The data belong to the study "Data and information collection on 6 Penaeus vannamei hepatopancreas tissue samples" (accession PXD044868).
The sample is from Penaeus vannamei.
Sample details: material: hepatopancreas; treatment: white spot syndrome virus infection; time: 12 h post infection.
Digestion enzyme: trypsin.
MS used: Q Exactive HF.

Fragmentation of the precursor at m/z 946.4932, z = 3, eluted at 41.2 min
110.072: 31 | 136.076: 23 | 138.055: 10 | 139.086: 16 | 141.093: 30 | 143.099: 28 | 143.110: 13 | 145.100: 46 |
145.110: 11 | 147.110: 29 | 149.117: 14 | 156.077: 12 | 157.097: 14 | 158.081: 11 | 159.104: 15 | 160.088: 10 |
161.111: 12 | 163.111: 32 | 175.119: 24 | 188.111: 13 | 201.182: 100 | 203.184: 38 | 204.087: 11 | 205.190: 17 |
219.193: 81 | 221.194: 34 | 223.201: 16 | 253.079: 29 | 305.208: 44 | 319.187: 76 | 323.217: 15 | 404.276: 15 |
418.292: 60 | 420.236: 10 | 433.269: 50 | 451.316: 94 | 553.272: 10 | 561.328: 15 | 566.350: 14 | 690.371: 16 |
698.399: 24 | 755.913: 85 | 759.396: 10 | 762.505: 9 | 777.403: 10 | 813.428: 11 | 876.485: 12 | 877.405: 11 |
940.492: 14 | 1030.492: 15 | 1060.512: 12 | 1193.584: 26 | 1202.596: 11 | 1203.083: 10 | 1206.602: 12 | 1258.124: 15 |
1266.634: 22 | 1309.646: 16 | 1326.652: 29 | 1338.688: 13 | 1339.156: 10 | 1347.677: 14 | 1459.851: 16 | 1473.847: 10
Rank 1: [iTRAQ8plex]-QQESVSFTN[Deamidated]DRQGFELVDK[iTRAQ8plex] isolated at M+1, 90%
Modified residues: an iTRAQ 8-plex tag on the N-terminus, deamidation on N9 and an iTRAQ 8-plex tag on K19
Theoretical neutral mass: 2835.4500 Da
Share of listed intensity explained: 28%
Measured neutral mass: 2836.458 Da (M+1 peak)
Order not shown by the fragments: S6-T8, R11-V17
Annotated peaks: b1 = 433.269; y1 = 451.316; b2 = 561.328; y2 = 566.350; b3 = 690.371; y9^2 = 698.399; y10^2 = 755.913; b4-18 = 759.396; b4 = 777.403; y11^2 = 813.428; b5 = 876.485; parent-17^3 = 940.492; b18^2 = 1193.584; y18^2 = 1202.596; b9-17 = 1309.646; b9 = 1326.652